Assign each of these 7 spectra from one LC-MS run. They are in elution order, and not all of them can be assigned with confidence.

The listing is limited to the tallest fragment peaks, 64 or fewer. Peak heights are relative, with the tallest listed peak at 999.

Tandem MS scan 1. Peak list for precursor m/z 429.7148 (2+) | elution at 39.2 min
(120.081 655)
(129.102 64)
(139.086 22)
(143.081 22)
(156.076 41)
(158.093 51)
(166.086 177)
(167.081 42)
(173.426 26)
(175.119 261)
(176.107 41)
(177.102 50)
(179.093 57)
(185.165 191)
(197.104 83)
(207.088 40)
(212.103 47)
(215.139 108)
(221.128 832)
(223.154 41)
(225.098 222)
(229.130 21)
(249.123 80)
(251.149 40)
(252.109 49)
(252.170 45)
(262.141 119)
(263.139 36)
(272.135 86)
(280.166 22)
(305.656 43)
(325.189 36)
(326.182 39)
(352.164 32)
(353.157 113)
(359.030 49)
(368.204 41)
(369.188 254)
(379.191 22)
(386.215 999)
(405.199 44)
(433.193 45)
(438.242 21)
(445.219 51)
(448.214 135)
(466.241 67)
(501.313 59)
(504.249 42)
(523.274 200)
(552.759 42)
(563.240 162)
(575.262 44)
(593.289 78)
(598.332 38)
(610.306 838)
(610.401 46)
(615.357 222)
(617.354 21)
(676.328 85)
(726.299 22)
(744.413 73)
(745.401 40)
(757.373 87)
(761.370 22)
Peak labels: 120.081 [immonium F] | 158.093 [y1-NH3+] | 175.119 [y1+] | 197.104 [int. SH-CO] | 207.088 [int. SH-H2O] | 212.103 [int. PN] | 221.128 [a2+] | 225.098 [int. SH] | 249.123 [b2+] | 262.141 [y4++] | 272.135 [y2-NH3+] | 305.656 [y5++] | 368.204 [y3-H2O+] | 369.188 [y3-NH3+] | 379.191 [y6++] | 386.215 [y3+] | 523.274 [y4+] | 610.306 [y5+] | 757.373 [y6+]
ID: TFSHPNR
Chance of being right: 98%
Other contenders: none in contention
Molecular formula: C37H55N13O11
Precursor mass error: +0.8 ppm
Source protein: Protein arginine N-methyltransferase 5 (PRMT5, O14744)
Order taken from the database: P5-N6

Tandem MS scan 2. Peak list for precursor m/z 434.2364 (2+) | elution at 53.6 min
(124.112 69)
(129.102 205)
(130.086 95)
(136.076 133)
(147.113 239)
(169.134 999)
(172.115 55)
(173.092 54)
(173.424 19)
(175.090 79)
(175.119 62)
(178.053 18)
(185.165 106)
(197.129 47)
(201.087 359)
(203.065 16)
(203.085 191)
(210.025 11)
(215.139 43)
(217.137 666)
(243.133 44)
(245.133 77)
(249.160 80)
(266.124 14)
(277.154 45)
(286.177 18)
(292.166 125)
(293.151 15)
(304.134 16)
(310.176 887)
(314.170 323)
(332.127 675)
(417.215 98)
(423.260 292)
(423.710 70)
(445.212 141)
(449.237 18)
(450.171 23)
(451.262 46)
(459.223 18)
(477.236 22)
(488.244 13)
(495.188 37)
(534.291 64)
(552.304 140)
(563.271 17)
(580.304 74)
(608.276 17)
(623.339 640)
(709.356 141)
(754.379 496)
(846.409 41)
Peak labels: 129.102 [y1-H2O+] | 130.086 [y1-NH3+] | 136.076 [immonium Y] | 147.113 [y1+] | 173.092 [int. AE-CO] | 175.090 [int. MA-CO] | 201.087 [int. AE] | 203.085 [int. MA] | 215.139 [int. EI-CO] | 217.137 [a2+] | 243.133 [int. EI] | 245.133 [b2+] | 249.160 [int. IY-CO] | 277.154 [int. IY] | 292.166 [y2-H2O+] | 293.151 [y2-NH3+] | 310.176 [y2+] | 314.170 [int. AEI] | 332.127 [int. MAE] | 417.215 [a4+] | 423.260 [y3+] | 445.212 [b4+] | 477.236 [int. AEIY] | 534.291 [y4-H2O+] | 552.304 [y4+] | 623.339 [y5+] | 754.379 [y6+]
ID: IMAEIYK
Chance of being right: 99%
Other contenders: none in contention
Molecular formula: C40H66N8O11S
Precursor mass error: +1.2 ppm
Source protein: Cathepsin B (CTSB, P07858)
Order taken from the database: none

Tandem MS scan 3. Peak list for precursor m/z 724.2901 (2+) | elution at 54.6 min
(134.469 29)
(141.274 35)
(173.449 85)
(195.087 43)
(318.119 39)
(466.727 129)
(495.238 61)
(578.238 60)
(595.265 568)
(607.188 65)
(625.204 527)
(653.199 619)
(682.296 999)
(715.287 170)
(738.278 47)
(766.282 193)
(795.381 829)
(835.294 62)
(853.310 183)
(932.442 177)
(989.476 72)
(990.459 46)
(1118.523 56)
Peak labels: 195.087 [int. GH] | 318.119 [y2-NH3+] | 466.727 [y7++] | 495.238 [y8++] | 578.238 [y4-NH3+] | 595.265 [y4+] | 625.204 [a6+] | 653.199 [b6+] | 682.296 [y5+] | 715.287 [p-H2O++] | 766.282 [b7+] | 795.381 [y6+] | 835.294 [b8-H2O+] | 853.310 [b8+] | 932.442 [y7+] | 989.476 [y8+] | 1118.523 [y9+]
ID: C[Pyro-carbamidomethyl]GEEGHLSPYC[Carbamidomethyl]R
Chance of being right: 70%
Other contenders: something unlisted, 30%

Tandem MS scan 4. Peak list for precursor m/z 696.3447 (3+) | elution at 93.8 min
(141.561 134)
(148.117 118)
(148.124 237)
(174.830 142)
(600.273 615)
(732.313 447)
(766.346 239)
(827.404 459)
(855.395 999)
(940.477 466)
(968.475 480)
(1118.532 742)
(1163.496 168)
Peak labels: 600.273 [b6+] | 766.346 [b8-H2O+] | 827.404 [a9+] | 855.395 [b9+] | 968.475 [b10+] | 1118.532 [y8+]
ID: RADGEAPSALPYC[Carbamidomethyl]YFLQK selected as M+1
Chance of being right: 60%
Other contenders: something unlisted, 40%

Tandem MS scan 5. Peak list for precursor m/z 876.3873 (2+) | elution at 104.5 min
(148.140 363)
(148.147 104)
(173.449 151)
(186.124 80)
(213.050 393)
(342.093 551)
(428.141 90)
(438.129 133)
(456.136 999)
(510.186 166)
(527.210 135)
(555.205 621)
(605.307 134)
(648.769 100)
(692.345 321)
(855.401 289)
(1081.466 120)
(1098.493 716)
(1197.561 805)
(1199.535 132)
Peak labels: 213.050 [b2+] | 342.093 [b3+] | 428.141 [a4+] | 438.129 [b4-H2O+] | 456.136 [b4+] | 527.210 [a5+] | 555.205 [b5+] | 605.307 [y5+] | 692.345 [y6+] | 855.401 [y7+] | 1081.466 [y9-NH3+] | 1098.493 [y9+] | 1197.561 [y10+]
ID: DN[Ammonia-loss]ENVVNEYSSELEK
Chance of being right: 75%
Other contenders: something unlisted, 25%

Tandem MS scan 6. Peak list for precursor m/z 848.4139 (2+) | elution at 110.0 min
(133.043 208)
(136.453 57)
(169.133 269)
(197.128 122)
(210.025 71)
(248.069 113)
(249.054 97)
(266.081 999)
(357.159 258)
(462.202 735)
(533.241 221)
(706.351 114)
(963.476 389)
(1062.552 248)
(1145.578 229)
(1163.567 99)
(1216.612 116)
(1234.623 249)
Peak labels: 133.043 [immonium C(cam)] | 169.133 [int. PV-CO] | 197.128 [int. PV] | 248.069 [y2-H2O+] | 266.081 [y2+] | 357.159 [int. PVC[Carbamidomethyl]] | 462.202 [y4+] | 533.241 [y5+] | 706.351 [b5+] | 963.476 [b7+] | 1062.552 [b8+] | 1145.578 [b9-H2O+] | 1163.567 [b9+] | 1216.612 [b10-H2O+] | 1234.623 [b10+]
ID: KVWYEWAVTAPVC[Carbamidomethyl]S
Chance of being right: 90%
Other contenders: none in contention
Molecular formula: C80H114N18O21S
Precursor mass error: +0.3 ppm
Source protein: Protein arginine N-methyltransferase 5 (PRMT5, O14744)
Order taken from the database: K1-E5, W6-A7, P11-V12, C13-S14

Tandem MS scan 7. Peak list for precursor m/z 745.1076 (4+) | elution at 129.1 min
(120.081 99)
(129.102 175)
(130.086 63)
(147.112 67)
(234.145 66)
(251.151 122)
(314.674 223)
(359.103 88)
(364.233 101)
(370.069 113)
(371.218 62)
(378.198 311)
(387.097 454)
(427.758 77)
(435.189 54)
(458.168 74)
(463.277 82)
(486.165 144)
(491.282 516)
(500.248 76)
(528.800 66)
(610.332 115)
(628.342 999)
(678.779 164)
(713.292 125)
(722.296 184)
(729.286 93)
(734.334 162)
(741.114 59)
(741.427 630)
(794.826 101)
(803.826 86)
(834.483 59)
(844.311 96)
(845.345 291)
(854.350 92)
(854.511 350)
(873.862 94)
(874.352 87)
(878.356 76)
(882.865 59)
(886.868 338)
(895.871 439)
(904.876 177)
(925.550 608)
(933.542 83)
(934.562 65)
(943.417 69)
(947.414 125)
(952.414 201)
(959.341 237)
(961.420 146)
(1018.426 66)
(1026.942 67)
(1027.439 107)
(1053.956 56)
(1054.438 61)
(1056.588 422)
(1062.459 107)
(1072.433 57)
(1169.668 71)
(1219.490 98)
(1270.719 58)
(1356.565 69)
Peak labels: 120.081 [immonium F] | 129.102 [y1-H2O+] | 130.086 [y1-NH3+] | 147.112 [y1+] | 234.145 [y2+] | 251.151 [int. IH] | 314.674 [y6++] | 359.103 [a3+] | 364.233 [int. LIH] | 370.069 [b3-NH3+] | 371.218 [y7++] | 378.198 [y4+] | 387.097 [b3+] | 427.758 [y8++] | 458.168 [a4+] | 463.277 [y9++] | 486.165 [b4+] | 491.282 [y5+] | 528.800 [y10++] | 610.332 [y6-H2O+] | 628.342 [y6+] | 678.779 [b11++] | 713.292 [b12-H2O++] | 722.296 [b12++] | 729.286 [b6+] | 741.427 [y7+] | 794.826 [b13-H2O++] | 803.826 [b13++] | 844.311 [b7+] | 845.345 [b14-H2O++] | 854.350 [b14++] | 854.511 [y8+] | 895.871 [b15-H2O++] | 904.876 [b15++] | 925.550 [y9+] | 952.414 [b16-H2O++] | 959.341 [b8+] | 961.420 [b16++] | 1018.426 [b17-NH3++] | 1026.942 [b17++] | 1027.439 [b17++ M+1] | 1056.588 [y10+] | 1062.459 [b18++] | 1072.433 [b9+] | 1169.668 [y11+] | 1219.490 [b10+] | 1270.719 [y12+] | 1356.565 [b11+]
ID: C[Carbamidomethyl]N[Ammonia-loss]EVKDDDLFHSYTTIMALIHLGSSK
Chance of being right: 75%
Other contenders: something unlisted, 25%

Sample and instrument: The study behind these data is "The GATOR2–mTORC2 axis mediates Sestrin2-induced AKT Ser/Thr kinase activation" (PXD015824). The sample derives from Homo sapiens. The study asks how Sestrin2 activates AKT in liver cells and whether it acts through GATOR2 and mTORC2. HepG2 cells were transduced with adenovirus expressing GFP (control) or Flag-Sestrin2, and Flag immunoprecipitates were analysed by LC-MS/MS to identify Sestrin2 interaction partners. Sample details: strain: HepG2; material: cell lysate; extract: anti-Flag pull-down; time: 24 h after adenovirus. Proteins were proteolysed with trypsin. Spectra from Orbitrap Fusion, fragmentation method HCD.